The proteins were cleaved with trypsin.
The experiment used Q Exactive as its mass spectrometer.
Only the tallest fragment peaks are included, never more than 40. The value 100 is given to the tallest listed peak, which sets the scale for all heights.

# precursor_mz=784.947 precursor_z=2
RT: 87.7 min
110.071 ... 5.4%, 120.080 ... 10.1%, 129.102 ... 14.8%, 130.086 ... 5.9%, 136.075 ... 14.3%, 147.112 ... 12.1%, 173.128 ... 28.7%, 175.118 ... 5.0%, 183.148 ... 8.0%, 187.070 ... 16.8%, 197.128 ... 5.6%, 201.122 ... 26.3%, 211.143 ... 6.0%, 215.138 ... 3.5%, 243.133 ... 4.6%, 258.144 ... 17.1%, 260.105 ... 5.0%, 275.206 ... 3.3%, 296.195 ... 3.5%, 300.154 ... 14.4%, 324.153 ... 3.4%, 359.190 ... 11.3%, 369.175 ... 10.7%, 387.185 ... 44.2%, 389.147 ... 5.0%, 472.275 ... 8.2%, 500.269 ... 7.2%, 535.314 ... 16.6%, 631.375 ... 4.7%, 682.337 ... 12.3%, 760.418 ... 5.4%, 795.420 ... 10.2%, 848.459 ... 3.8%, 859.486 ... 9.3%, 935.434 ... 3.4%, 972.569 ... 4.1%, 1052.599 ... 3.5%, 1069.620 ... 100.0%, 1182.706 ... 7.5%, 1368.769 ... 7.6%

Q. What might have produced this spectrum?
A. SLGEIPIVENEIKK (very high)

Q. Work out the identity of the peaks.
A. [(1069.620, "y9"), (387.185, "b4"), (173.128, "a2"), (201.122, "b2"), (258.144, "b3"), (187.070, "internal GE"), (535.314, "y9++"), (129.102, "y1-H2O"), (300.154, "internal LGE"), (682.337, "internal PIVENE"), (147.112, "y1"), (359.190, "a4"), (369.175, "b4-H2O"), (859.486, "y7"), (472.275, "a5"), (183.148, "internal IP-CO"), (1368.769, "y12"), (1182.706, "y10"), (500.269, "b5"), (211.143, "internal IP"), (130.086, "y1-NH3"), (760.418, "y6"), (631.375, "y5"), (243.133, "internal EI"), (972.569, "y8"), (1052.599, "y9-NH3"), (215.138, "internal EI-CO"), (275.206, "y2")]

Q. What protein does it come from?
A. Coatomer subunit beta (COPB1, A0A671UWT9), residues 482 to 495.

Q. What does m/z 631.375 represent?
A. The ion observed at m/z 631.375 is y5. It represents the last 5 residues (NEIKK), charge 1+.

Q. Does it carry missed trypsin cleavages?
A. Cleavage did not occur after K13; the total is 1.